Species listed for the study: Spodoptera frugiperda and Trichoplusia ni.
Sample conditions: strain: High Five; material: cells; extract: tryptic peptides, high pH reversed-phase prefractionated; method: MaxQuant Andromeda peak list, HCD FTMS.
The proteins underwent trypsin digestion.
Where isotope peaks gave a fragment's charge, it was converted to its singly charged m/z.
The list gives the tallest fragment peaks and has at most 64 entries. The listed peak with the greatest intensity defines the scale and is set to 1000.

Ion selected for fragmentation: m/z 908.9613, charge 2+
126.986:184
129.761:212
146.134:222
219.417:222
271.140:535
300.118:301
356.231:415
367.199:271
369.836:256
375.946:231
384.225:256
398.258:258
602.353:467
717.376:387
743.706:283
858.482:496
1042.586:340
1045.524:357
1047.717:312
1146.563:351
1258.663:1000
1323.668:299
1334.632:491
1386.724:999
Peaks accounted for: 602.353 = y6; 717.376 = y7; 1045.524 = y11; 1146.563 = y12; 1334.632 = y14; 271.140 = b3; 384.225 = b4; 367.199 = b4-NH3; 356.231 = a4
What it could be:
  VGNIVGMTGDGVN[Deamidated]DGVALK, 0.90
Calculated monoisotopic mass: 1815.9037 Da | Error: +2.4 ppm | Share of listed intensity explained: 39% | Backbone bonds with an ion: 7 of 18 | Order not fixed by the main ion series: V1-N3, G6-M7, G9-V12, D14-K19